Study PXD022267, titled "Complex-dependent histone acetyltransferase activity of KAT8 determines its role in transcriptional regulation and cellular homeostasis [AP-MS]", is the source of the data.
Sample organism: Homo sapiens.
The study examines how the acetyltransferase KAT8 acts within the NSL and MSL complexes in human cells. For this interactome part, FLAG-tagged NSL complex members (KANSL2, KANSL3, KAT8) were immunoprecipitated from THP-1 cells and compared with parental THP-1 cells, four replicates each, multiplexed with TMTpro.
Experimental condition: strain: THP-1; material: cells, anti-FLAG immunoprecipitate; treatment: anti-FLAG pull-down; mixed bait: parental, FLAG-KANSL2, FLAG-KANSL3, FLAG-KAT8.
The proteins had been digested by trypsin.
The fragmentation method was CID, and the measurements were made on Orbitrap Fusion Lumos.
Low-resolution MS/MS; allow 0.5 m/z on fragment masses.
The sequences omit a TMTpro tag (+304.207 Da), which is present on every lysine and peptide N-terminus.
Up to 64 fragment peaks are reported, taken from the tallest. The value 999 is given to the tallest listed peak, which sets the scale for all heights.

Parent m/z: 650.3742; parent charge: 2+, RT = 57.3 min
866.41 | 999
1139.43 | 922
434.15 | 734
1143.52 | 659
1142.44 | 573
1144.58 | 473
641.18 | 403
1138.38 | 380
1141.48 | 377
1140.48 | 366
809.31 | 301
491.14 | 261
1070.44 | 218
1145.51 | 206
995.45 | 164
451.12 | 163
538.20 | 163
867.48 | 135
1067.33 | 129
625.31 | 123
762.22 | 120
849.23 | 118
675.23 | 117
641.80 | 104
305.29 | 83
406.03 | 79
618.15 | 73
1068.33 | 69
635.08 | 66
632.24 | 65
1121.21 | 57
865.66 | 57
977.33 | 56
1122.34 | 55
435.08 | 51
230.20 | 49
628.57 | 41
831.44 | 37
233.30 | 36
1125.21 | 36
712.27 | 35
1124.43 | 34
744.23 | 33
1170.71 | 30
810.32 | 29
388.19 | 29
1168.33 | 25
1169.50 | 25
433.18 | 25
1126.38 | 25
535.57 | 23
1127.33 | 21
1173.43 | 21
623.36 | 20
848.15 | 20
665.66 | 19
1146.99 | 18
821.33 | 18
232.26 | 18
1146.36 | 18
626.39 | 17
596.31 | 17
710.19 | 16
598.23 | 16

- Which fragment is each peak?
  451.12 y1; 538.20 y2; 625.31 y3; 712.27 y4; 809.31 y5; 866.41 y6; 434.15 b1; 491.14 b2; 675.23 b4; 762.22 b5; 849.23 b6; 433.18 y1-H2O; 744.23 b5-H2O; 406.03 a1; 641.18 precursor-H2O++; 435.08 b1 isotope; 626.39 y3 isotope; 810.32 y5 isotope; 867.48 y6 isotope

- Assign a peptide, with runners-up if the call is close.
  EGPSSSK (confident, 99%)

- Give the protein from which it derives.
  Protein deacetylase HDAC6 (HDAC6, Q9UBN7), residues 843 to 849.

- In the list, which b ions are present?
  b1, b2, b4, b5 and b6.

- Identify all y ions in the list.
  y1, y2, y3, y4, y5 and y6.

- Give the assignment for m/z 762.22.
  The signal at m/z 762.22 is annotated b5: the first 5 residues (EGPSS), charge 1+.